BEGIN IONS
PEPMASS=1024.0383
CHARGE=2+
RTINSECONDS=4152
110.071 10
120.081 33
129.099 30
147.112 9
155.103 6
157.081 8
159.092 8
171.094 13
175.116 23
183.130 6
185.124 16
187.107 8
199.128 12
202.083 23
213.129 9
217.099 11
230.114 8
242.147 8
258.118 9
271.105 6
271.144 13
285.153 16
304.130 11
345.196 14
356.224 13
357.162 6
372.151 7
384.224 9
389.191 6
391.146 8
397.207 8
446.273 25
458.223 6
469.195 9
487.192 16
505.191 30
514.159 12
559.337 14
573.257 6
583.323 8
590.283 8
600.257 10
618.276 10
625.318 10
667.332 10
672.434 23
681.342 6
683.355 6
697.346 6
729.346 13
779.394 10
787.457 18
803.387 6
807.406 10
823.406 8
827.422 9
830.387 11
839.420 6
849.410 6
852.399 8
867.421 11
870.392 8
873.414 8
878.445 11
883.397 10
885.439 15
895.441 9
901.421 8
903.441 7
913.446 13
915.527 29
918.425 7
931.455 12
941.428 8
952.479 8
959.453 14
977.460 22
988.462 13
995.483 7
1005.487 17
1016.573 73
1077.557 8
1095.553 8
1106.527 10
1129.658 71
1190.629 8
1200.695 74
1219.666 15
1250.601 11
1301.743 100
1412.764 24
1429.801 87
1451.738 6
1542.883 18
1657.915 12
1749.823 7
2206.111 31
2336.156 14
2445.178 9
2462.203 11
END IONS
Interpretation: NSSTDIQTALTQDLITAVR
Confidence: high
Molecular formula: C85H147N25O33; Mass error: +1.3 ppm; Matched intensity: 46%; Bonds covered: 13 of 18; Precursor neutral mass: 2046.062 Da; Order taken from the database: N1-S2, S3-T4, T16-V18
Assignments:
mz,ion
175.116,y1
202.083,b2
230.114,internal QT
271.105,b3-H2O
372.151,b4-H2O
391.146,internal SSTD
446.273,y4
458.223,internal TDIQ
505.191,b5
600.257,b6-H2O
618.276,b6
672.434,y6
787.457,y7
915.527,y8
918.425,b9
1016.573,y9
1129.658,y10
1200.695,y11
1301.743,y12
1412.764,y13-NH3
1429.801,y13
1542.883,y14
1657.915,y15

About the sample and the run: Cleaved with trypsin.